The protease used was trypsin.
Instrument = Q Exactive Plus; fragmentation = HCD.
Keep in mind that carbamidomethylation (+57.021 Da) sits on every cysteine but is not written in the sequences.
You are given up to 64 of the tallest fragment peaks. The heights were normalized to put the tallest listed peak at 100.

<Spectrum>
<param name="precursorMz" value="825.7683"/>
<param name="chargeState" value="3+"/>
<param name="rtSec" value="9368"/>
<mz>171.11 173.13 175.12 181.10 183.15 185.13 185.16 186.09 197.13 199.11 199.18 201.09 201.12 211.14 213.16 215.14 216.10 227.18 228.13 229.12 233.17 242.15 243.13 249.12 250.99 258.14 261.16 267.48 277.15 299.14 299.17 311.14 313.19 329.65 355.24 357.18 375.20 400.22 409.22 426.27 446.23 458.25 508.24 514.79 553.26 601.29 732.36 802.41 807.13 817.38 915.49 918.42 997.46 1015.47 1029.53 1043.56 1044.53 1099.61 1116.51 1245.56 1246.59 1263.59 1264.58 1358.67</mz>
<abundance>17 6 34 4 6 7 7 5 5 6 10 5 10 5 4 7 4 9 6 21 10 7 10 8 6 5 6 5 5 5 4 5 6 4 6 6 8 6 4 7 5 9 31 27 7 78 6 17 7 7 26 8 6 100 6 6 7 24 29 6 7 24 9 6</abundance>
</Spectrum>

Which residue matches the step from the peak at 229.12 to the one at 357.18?
The gap comes to 128.06. The residue that fits is glutamine (Q), residue mass 128.06.

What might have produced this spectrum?
IDQGFLGAIIALFTPTTDPEAER, probability 99%

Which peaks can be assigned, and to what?
1015.47 is y9, 601.29 is y5, 175.12 is y1, 508.24 is y9(2+), 1116.51 is y10, 915.49 is b9, 1263.59 is y11, 1099.61 is b11, 229.12 is b2, 171.11 is int LG, 802.41 is b8, 199.18 is int II-CO, 201.12 is a2, 233.17 is int FL-CO, 227.18 is int II, 375.20 is y3, 918.42 is y8, 249.12 is int FT, 242.15 is int LGA, 185.13 is int AI, 817.38 is y7, 199.11 is int TP, 357.18 is b3, 997.46 is y9-H2O, 1358.67 is y12-H2O, 355.24 is int LGAI, 1245.56 is y11-H2O, 261.16 is int FL, 201.09 is int EA, 186.09 is int QG, 181.10 is int TP-H2O